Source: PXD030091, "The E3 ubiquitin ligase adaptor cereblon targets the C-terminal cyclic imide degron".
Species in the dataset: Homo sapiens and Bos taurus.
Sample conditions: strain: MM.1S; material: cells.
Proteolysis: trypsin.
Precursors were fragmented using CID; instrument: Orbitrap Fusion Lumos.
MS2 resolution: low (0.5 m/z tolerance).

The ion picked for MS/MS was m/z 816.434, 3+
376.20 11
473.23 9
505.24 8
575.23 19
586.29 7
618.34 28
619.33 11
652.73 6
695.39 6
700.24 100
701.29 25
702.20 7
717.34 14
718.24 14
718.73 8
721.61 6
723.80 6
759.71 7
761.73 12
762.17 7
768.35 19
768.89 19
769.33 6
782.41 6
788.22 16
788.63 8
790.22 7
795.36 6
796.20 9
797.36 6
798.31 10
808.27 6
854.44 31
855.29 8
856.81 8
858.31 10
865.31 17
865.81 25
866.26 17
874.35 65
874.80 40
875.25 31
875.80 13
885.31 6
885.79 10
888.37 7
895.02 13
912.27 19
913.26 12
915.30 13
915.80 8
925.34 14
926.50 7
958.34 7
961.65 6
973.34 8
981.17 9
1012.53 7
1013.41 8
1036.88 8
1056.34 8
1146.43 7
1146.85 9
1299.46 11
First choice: [TMT6plex]-GGAAVDPDSGLEHSAHVLEK[TMT6plex] (near certain, 99%)
Chemical formula: C100[13C]8H173N27[15N]2O35; Theoretical neutral mass: 2446.2858 Da; Bonds covered: 11 of 19; Protein match: Poly [ADP-ribose] polymerase 1 (PARP1, P09874); Protein positions: 529-548; Protein's organism: Homo sapiens; Precursor neutral mass: 2446.280 Da
Interpreted peaks: 376.20 -> y1, 505.24 -> y2, 618.34 -> y3, 717.34 -> y4, 854.44 -> y5, 925.34 -> y6, 1012.53 -> y7, 575.23 -> y8++, 768.35 -> y12++, 874.35 -> y14++, 700.24 -> b6, 912.27 -> b8, 1056.34 -> b10, 718.24 -> b13++, 761.73 -> b14++, 866.26 -> b16++, 915.30 -> b17++, 1036.88 -> b19++, 788.22 -> b15-H2O++, 856.81 -> b16-H2O++, 619.33 -> y3 isotope, 701.29 -> b6 isotope, 855.29 -> y5 isotope, 913.26 -> b8 isotope, 926.50 -> y6 isotope